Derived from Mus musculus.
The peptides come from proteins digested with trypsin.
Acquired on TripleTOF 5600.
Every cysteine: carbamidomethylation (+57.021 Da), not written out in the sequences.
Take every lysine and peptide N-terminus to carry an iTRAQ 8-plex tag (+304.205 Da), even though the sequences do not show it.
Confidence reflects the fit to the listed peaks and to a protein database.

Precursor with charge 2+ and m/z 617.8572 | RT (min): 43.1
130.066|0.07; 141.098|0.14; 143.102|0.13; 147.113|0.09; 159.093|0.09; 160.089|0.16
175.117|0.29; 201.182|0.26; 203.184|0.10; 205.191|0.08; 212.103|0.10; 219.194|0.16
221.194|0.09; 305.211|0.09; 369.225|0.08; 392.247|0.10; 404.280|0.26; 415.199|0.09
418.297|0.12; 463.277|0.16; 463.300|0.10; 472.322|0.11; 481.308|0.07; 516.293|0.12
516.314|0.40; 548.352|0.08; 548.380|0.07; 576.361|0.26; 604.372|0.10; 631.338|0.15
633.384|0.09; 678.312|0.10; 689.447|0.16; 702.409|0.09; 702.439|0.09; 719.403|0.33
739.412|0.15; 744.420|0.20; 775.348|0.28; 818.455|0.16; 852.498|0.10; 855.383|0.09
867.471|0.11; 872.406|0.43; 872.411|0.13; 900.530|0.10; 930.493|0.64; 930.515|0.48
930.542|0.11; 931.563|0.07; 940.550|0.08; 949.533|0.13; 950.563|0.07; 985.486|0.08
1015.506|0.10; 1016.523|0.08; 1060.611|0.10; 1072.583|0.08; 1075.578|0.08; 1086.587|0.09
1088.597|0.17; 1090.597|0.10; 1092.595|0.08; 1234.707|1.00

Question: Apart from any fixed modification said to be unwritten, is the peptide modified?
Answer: None.

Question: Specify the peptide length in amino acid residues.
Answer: 7 amino acid residues.

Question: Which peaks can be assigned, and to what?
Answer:
y1	175.117
y4	516.314
y5	631.338
y6	744.420
b2	604.372
b3	719.403
b4	818.455
b5	931.563
b6	1060.611
a1	463.300
precursor	1234.707
imm(W)	159.093
intact tag	305.211

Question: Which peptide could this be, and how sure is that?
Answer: WLDVIER - firm
Apparently also in the isolation window: VTQSFLPPGWEMR (3+), giving b3 633.384, y6 775.348, y7 872.406, y8 985.486